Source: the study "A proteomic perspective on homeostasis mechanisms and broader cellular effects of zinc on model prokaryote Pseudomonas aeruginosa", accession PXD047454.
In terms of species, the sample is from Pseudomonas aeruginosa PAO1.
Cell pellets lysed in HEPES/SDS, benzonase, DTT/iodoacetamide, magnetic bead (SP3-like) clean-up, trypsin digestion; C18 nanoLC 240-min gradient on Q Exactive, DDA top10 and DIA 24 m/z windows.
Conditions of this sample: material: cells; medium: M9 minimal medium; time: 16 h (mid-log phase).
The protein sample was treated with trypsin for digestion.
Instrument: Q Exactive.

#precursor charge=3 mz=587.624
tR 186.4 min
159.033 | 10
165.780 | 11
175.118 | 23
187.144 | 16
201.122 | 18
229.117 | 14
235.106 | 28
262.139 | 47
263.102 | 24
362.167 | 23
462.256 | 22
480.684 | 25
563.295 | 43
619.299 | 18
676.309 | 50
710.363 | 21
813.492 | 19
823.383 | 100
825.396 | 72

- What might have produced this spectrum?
  1) KPMDFGFLDFTSLDK (very high)

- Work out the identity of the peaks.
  [(262.139, "y(2)"), (462.256, "y(4)"), (563.295, "y(5)"), (710.363, "y(6)"), (825.396, "y(7)"), (619.299, "b(5)"), (676.309, "b(6)"), (823.383, "b(7)"), (201.122, "int(SL)"), (229.117, "int(LD)"), (235.106, "int(DF-CO)"), (263.102, "int(DF)")]

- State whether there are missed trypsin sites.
  No.